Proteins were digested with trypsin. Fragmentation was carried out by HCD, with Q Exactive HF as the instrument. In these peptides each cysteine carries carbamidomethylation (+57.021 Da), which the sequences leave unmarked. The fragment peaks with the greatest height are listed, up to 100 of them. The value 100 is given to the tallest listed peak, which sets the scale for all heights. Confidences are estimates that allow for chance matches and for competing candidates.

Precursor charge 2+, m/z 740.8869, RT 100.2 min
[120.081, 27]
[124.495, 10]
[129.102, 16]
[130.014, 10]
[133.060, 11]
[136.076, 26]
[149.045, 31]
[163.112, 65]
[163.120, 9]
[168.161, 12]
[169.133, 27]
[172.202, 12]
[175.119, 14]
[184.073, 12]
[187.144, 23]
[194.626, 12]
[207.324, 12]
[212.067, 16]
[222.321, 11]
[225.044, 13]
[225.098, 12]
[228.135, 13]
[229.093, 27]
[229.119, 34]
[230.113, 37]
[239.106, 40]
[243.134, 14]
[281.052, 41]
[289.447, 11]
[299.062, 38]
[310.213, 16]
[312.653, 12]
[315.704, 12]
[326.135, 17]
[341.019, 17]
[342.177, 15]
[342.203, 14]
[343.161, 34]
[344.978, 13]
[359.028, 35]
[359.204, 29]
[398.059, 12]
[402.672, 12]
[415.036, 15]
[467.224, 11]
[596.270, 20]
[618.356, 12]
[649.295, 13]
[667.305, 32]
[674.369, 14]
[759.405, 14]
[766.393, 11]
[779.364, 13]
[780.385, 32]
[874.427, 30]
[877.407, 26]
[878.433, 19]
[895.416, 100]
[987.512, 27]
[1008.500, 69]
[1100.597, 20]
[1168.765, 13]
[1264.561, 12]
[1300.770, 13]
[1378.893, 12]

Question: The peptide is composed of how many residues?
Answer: The peptide has 13 residues.

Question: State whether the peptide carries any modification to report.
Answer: No reportable modification.

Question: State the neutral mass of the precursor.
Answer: The value is 1479.759 Da, the product of (m/z − 1.00728) and 2.

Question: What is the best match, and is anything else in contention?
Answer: EISHEAIDLINNL (0.99)

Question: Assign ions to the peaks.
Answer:
m/z 228.135: y2-H2O
m/z 229.119: y2-NH3
m/z 243.134: b2
m/z 342.177: y3-H2O
m/z 342.203: IDL internal
m/z 343.161: y3-NH3
m/z 467.224: b4
m/z 596.270: b5
m/z 649.295: b6-H2O
m/z 667.305: b6
m/z 780.385: b7
m/z 877.407: b8-H2O
m/z 895.416: b8
m/z 1008.500: b9

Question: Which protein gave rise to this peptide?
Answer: Serine/threonine-protein kinase D1 (PRKD1, Q15139), residues 807 to 819.

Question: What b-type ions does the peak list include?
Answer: b2, b4, b5, b6, b7, b8 and b9.

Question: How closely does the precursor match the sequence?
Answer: From the calculated m/z, 740.8857, an error of +1.6 ppm follows.